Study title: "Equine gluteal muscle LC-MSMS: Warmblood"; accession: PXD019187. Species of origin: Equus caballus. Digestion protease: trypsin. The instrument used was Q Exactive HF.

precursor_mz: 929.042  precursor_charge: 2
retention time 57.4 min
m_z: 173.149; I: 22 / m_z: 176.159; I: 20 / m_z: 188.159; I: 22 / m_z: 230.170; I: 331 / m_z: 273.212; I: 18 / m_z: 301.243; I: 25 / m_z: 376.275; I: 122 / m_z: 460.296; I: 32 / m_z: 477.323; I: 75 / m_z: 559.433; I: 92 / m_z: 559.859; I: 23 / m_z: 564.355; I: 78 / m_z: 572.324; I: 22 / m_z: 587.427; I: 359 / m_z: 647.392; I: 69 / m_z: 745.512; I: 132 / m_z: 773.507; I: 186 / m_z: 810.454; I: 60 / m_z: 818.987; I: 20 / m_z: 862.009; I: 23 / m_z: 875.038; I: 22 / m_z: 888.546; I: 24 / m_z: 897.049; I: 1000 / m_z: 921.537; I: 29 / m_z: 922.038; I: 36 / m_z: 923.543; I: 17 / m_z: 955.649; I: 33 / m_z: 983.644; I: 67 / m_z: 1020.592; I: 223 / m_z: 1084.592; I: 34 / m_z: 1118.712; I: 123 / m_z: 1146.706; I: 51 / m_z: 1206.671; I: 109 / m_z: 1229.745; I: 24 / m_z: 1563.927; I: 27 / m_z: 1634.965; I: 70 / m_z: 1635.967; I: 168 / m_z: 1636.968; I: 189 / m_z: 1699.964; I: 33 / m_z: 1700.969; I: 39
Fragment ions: 376.275 y1 | 477.323 y2 | 564.355 y3 | 1084.592 y7 | 587.427 b1 | 773.507 b2 | 983.644 b4 | 1146.706 b5 | 460.296 y2-NH3 | 647.392 y4-CH4SO | 810.454 y5-CH4SO | 923.543 y6-CH4SO | 1020.592 y7-CH4SO | 1206.671 y8-CH4SO | 1229.745 b6-CH4SO | 559.433 a1 | 745.512 a2 | 955.649 a4 | 1118.712 a5 | 897.049 prec-CH4SO++ | 230.170 cleaved tag
Candidate sequences:
1. [TMT6plex]-K[TMT6plex]WPLYM[Oxidation]STK[TMT6plex] [99%]
Share of listed intensity explained: 79%
Cleavages seen: 7 of 8
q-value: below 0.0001
Species: Equus caballus
Measured neutral mass: 1856.069 Da
Order taken from the database: P3-L4